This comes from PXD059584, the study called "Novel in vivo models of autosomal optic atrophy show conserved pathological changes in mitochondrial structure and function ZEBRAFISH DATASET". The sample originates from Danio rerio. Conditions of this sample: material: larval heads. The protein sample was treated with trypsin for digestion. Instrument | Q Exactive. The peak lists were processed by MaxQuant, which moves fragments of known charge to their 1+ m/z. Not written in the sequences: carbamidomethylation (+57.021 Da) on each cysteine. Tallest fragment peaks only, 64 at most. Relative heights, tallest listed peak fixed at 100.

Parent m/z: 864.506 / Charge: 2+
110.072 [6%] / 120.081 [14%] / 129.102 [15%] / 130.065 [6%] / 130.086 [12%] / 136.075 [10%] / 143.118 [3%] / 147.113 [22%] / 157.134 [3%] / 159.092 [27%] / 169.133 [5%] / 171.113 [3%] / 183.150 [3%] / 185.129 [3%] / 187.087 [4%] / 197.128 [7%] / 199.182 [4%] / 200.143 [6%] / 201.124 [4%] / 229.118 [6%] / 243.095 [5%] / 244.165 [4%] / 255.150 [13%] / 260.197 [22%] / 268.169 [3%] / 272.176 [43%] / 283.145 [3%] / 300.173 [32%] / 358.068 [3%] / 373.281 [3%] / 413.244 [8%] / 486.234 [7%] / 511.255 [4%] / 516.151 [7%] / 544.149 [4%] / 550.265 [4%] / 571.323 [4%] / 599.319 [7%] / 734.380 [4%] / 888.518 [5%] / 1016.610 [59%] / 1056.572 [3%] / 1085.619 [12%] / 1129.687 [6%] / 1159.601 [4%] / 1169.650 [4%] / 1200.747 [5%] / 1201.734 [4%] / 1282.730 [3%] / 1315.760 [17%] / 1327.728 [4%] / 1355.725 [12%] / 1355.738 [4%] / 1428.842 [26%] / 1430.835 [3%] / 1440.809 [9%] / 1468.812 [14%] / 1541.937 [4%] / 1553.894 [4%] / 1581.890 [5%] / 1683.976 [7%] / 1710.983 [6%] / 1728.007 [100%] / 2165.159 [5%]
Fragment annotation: none
What it could be: unknown